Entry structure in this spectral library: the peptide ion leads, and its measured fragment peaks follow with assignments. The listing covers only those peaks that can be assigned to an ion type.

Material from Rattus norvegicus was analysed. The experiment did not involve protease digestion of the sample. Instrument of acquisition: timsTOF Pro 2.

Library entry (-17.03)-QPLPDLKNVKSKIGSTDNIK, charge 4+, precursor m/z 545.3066
374.234 4 y3
468.592 4 y13+++
482.280 6 b13+++
488.270 7 y9++
523.283 8 y10-NH3++
568.301 7 int PDLKN
595.835 12 y11++
645.372 6 y12++
647.341 5 b6
657.369 10 y18+++
667.374 6 int PDLKNV
677.340 4 y6
702.383 16 y13++
734.362 40 y7
766.437 6 y14++
829.442 5 y8-H2O
847.447 20 y8
929.037 20 y17++
1089.605 77 prec++
1385.778 14 y13-H2O
1644.964 22 y15
1759.980 20 y16
1857.026 100 y17
How sure: near certain

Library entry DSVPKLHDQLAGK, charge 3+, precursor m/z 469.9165
339.234 6 int PKL
369.546 4 y10+++
388.253 4 y4
476.288 5 int PKLH
494.227 10 int LHDQ
516.301 5 y5
544.803 7 y10-H2O++
631.330 21 y6
719.371 10 int PKLHDQ
768.396 21 y7
881.478 70 y8
1009.585 5 y9
1106.622 100 y10
1187.653 7 y11-H2O
1204.648 9 b11
1292.718 8 y12
How sure: near certain

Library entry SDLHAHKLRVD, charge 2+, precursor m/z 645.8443
425.206 1 a4
453.203 2 b4
502.284 1 y4
524.240 2 b5
630.384 3 y5
661.303 1 b6
767.448 13 y6
821.469 1 y7-NH3
838.485 14 y7
975.549 8 y8
976.540 2 y8 iso1
1058.604 3 b9
1088.632 13 y9
1157.638 4 b10
1290.676 100 prec
How sure: near certain